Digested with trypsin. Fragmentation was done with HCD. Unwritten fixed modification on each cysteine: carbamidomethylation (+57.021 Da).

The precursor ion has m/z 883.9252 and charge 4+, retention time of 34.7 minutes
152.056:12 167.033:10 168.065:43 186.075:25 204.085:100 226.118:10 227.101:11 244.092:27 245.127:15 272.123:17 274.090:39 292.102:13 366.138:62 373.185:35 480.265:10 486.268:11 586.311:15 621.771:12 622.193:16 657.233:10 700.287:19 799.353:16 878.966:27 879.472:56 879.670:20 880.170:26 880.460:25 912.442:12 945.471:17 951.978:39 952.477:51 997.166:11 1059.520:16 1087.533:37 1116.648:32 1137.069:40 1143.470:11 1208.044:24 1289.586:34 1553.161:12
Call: DQGENGVVTCTVVGDVPFQLKPASDTEGDQNKK
Estimated probability: 90%
Mods: only the fixed ones
Calculated monoisotopic mass: 3531.6788 Da
Explained intensity: 36%
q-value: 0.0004
Stretches of unproven order: D1-Q2, G3-N5, G6-V7, T9-V12, G14-V16, P17-K21, P22-K33
Assignments:
244.092  b2
272.123  internal VGD
373.185  internal PFQ
486.268  internal PFQL
700.287  b7
799.353  b8
879.670  p-NH3 4+
951.978  y17 2+
952.477  y17 2+ 13C
997.166  y28 3+
1087.533  y20 2+
1137.069  y21 2+
1143.470  b11-H2O
1289.586  y12